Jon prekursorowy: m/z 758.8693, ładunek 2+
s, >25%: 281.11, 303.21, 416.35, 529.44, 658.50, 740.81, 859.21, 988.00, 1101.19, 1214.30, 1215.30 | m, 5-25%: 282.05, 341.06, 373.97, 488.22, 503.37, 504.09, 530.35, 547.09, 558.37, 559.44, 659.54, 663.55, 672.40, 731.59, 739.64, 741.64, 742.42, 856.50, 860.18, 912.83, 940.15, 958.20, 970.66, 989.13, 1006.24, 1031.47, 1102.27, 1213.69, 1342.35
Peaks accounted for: y2+ +QR at 303.21; y3+ +L at 416.35; y4+ +L at 529.44; y5+ +E at 658.50; y7+ +VV at 856.50; y8+ +N at 970.66; y11++ +DEE at 672.40; b4+ at 547.09; b7+ +NVV at 859.21; b9+ +EL at 1101.19; b10+ +L at 1214.30; b11+ +Q at 1342.35; y11-H2O++ at 663.55; y4+ M+1 at 530.35; y5+ M+1 at 659.54; b7+ M+1 at 860.18; b9+ M+1 at 1102.27; b10+ M+1 at 1215.30
Top hit: [Acetyl]-MDEENVVELLQR - 99%
Modifications: acetylation on the N-terminus
Molecular formula: C63H105N17O24S
Explained intensity: 68%
Bond coverage: 8 of 11
Protein match: Expressed protein (LOC_Os03g47930, Q10F28)
Position in protein: 1-12

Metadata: organism=Oryza sativa. Protein cleavage by trypsin. Measurements were performed with LTQ Orbitrap as the instrument. Fragments were measured at unit resolution, so match them within 0.5 m/z.